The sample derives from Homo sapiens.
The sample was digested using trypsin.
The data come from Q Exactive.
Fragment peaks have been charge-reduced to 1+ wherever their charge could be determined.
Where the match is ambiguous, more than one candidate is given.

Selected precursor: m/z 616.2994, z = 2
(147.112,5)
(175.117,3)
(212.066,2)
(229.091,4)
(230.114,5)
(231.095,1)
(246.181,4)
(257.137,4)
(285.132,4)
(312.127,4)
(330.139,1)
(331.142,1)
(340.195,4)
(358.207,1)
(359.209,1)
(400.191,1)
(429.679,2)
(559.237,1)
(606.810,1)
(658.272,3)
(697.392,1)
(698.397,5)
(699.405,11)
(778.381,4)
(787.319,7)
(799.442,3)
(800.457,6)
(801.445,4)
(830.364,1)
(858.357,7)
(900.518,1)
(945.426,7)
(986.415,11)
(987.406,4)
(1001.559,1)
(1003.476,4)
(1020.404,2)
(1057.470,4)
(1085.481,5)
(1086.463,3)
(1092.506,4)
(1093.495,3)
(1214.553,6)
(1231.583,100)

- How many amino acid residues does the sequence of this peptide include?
  10 residues.

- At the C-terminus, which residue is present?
  K = lysine.

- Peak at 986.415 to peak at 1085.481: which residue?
  Peak-to-peak difference 99.066; matches valine (V), residue mass 99.068.

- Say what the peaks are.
  y1 +K at 147.112, y2 +V at 246.181, b3 +RQD at 400.191, b5 +EE at 658.272, b6 +E at 787.319, b7 +A at 858.357, b7^2 at 429.679, b8 +Q at 986.415, b9 +V at 1085.481, y9-H2O at 1057.470, a7 at 830.364, precursor at 1231.583

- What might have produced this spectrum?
  1) RQDEEEAQVK, 99%

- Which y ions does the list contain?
  y1 and y2.